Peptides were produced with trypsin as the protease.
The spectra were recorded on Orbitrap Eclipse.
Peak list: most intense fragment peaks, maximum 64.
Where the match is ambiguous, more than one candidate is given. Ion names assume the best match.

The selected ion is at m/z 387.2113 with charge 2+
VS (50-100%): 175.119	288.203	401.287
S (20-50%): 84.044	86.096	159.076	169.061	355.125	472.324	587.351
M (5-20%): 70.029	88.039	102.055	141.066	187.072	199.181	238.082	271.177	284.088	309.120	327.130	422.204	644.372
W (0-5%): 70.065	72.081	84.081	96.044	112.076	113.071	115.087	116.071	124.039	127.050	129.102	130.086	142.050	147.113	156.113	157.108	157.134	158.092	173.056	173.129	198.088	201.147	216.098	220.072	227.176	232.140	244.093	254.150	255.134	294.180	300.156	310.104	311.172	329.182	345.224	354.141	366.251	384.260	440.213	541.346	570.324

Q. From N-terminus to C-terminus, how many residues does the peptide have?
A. It contains 7 residues.

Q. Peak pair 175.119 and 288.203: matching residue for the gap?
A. They sit 113.084 apart, and that matches leucine or isoleucine (L/I) (residue mass 113.084).

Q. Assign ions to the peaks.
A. 175.12 y1 +R; 288.20 y2 +I; 401.29 y3 +I; 472.32 y4 +A; 587.35 y5 +N(deam); 294.18 y5++; 644.37 y6 +G; 187.07 b2 +EG; 157.11 y1-H2O; 158.09 y1-NH3; 271.18 y2-NH3; 384.26 y3-NH3; 570.32 y5-NH3; 169.06 b2-H2O; 284.09 b3-H2O; 355.13 b4-H2O; 102.06 a1; 159.08 a2; 173.06 internal GN(deam); 199.18 internal II-CO; 227.18 internal II; 244.09 internal GN(deam)A; 300.16 internal N(deam)AI; 84.04 immonium E-H2O; 86.10 immonium L/I

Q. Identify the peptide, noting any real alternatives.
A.
- EGN(deam)AIIR, 0.99

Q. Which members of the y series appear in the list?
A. y1, y2, y3, y4, y5 and y6.

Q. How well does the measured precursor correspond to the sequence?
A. A theoretical m/z of 387.2112 puts the error at +0.2 ppm.